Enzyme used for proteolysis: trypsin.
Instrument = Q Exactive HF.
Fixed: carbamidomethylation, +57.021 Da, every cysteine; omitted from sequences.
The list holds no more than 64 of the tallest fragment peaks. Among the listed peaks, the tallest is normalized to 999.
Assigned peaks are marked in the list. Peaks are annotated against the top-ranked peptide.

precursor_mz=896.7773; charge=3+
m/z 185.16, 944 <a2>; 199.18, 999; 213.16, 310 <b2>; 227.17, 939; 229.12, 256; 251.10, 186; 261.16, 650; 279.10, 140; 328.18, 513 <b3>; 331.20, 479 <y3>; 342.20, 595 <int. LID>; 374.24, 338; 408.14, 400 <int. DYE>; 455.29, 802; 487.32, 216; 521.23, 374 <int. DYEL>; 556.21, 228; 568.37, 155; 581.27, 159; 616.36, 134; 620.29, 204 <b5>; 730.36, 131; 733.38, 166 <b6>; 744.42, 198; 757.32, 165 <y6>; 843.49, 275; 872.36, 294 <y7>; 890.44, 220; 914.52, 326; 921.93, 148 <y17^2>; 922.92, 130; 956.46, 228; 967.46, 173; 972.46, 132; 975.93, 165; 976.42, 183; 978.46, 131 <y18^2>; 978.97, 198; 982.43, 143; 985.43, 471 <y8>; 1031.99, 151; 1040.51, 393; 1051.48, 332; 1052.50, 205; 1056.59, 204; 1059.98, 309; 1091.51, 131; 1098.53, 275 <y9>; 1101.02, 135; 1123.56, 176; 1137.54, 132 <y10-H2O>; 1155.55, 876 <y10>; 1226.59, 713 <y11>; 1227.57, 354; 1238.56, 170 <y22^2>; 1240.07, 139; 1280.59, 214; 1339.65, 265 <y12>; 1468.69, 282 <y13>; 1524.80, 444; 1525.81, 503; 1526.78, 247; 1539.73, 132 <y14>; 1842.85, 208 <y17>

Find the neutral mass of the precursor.
2687.310 Da, where the mass equals 3 times (m/z − 1.00728).

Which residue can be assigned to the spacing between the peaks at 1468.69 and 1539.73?
A residue mass of 71.04, that of alanine (A), matches the observed gap of 71.04.

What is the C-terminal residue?
Lysine, symbol K.

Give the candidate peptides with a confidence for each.
LVDYELIDSTAELAGILDCEHPSK
Reliability: secure

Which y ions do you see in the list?
y3, y6, y7, y8, y9, y10, y11, y12, y13, y14, y17, y18 and y22.

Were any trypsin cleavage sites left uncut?
Missed cleavages: none.

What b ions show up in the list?
b2, b3, b5 and b6.